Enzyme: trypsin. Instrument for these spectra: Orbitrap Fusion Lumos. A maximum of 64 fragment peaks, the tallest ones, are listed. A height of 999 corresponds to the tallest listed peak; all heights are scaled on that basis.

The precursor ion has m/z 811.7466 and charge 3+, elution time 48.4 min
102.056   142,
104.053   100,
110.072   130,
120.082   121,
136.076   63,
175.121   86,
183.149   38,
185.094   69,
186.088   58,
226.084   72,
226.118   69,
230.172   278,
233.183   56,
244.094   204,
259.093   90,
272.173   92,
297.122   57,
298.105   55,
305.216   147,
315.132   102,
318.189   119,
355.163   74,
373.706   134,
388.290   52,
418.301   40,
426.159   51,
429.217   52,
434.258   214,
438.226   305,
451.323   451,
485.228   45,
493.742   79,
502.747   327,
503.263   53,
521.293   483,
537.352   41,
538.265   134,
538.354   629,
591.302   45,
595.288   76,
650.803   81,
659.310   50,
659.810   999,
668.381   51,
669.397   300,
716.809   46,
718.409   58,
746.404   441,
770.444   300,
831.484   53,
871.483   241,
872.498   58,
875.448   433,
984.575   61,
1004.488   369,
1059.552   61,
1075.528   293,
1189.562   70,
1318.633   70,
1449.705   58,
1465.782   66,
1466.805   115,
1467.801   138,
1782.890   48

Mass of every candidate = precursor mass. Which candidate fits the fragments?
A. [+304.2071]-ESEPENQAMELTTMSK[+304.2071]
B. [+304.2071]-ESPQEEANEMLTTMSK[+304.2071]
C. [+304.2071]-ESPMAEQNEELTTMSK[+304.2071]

B; [+304.2071]-ESPQEEANEMLTTMSK[+304.2071]. Ion types: b and y; matched: 9 for A, 13 for B and 8 for C.

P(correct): 0.99
Peak labels:
| m/z | ion |
|---|---|
| 102.056 | E immonium |
| 104.053 | M immonium |
| 185.094 | int SP |
| 186.088 | int AN |
| 226.084 | int NE-H2O |
| 226.118 | int PQ |
| 244.094 | int NE |
| 259.093 | int EE |
| 297.122 | int EAN-H2O |
| 305.216 | tag ion |
| 315.132 | int EAN |
| 355.163 | int PQE |
| 434.258 | b1 |
| 451.323 | y1 |
| 521.293 | b2 |
| 538.354 | y2 |
| 669.397 | y3 |
| 718.409 | a4 |
| 746.404 | b4 |
| 770.444 | y4 |
| 871.483 | y5 |
| 875.448 | b5 |
| 984.575 | y6 |
| 1004.488 | b6 |
| 1075.528 | b7 |
| 1189.562 | b8 |